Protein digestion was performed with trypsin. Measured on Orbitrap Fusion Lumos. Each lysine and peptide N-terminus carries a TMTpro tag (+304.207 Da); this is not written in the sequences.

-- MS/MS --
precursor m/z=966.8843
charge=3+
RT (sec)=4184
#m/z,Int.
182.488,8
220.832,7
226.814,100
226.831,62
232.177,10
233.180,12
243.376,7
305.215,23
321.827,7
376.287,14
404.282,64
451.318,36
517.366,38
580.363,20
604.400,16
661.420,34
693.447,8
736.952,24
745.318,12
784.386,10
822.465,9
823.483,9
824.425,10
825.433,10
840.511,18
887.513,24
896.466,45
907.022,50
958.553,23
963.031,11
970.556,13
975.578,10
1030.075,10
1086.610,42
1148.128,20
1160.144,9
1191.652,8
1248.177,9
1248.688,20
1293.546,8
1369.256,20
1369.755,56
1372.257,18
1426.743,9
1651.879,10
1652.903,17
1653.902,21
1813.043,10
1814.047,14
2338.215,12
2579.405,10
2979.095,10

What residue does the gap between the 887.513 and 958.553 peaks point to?
The step is 71.040; alanine (A) has residue mass 71.037 and matches it.

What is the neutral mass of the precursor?
A neutral mass of 2897.631 Da follows from (m/z − 1.00728) × 3.

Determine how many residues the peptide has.
It has 19 residues.

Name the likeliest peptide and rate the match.
VLSGPQ(deam)AQPAGDKAEFIEK
Certainty: confident, 98%

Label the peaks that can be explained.
305.215	cleaved tag
376.287	a1
404.282	b1
451.318	y1
517.366	b2
580.363	y2
604.400	b3
661.420	b4
693.447	y3
736.952	y7²⁺
823.483	y4-NH3
840.511	y4
887.513	b6
907.022	y11²⁺
958.553	b7
1030.075	b15²⁺
1086.610	b8
1148.128	y16²⁺
1160.144	b17²⁺
1191.652	y17²⁺
1248.177	y18²⁺
1248.688	y18²⁺ M+1
1426.743	b12
1813.043	y11
1814.047	y11 M+1

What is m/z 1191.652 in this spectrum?
m/z 1191.652: y17²⁺, the last 17 residues (SGPQAQPAGDKAEFIEK), charge 2+.

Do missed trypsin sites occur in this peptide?
The number of missed sites is 1: after K13.

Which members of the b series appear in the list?
b1, b2, b3, b4, b6, b7, b8, b12, b15 and b17.

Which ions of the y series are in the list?
y1, y2, y3, y4, y7, y11, y16, y17 and y18.